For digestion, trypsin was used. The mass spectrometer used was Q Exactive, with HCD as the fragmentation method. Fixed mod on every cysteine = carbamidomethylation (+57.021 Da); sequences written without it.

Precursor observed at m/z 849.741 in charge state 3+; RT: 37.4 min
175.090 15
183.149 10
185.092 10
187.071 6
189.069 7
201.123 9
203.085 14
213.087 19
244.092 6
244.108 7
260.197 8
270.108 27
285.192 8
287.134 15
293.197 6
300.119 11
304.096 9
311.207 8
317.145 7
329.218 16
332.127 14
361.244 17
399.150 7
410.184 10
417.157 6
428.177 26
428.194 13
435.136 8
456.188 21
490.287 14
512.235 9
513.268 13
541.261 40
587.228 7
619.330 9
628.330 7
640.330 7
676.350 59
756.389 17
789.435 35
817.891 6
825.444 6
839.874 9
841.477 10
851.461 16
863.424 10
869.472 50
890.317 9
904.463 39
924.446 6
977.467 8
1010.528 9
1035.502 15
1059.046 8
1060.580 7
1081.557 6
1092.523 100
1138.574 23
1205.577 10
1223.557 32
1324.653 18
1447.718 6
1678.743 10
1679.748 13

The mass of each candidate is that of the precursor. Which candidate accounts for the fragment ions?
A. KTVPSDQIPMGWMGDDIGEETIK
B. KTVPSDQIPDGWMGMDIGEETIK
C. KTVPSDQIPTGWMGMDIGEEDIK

B, KTVPSDQIPDGWMGMDIGEETIK. Matching the b and y ions to the spectrum gives 13 for A, 19 for B and 7 for C.

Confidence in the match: 99%
What each peak is:
- 1092.523: y10
- 676.350: y6
- 869.472: b8
- 541.261: int. PSDQI
- 904.463: y8
- 789.435: y7
- 1223.557: y11
- 270.108: int. PDG
- 428.177: int. PSDQ
- 1138.574: b11
- 456.188: int. PDGW
- 213.087: int. PD
- 1324.653: b12
- 756.389: b7
- 361.244: y3
- 329.218: b3
- 851.461: b8-H2O
- 1035.502: y9
- 490.287: y4
- 1679.748: y15 isotope
- 300.119: int. PSD
- 841.477: a8
- 1678.743: y15
- 185.092: int. PS
- 304.096: int. GMD
- 619.330: y5
- 201.123: int. TV
- 839.874: y15++
- 435.136: int. MGMD
- 260.197: y2
- 311.207: b3-H2O
- 628.330: b6
- 189.069: int. MG
- 587.228: int. PDGWM
- 244.108: int. GW
- 187.071: int. GE
- 244.092: int. DQ
- 1081.557: b10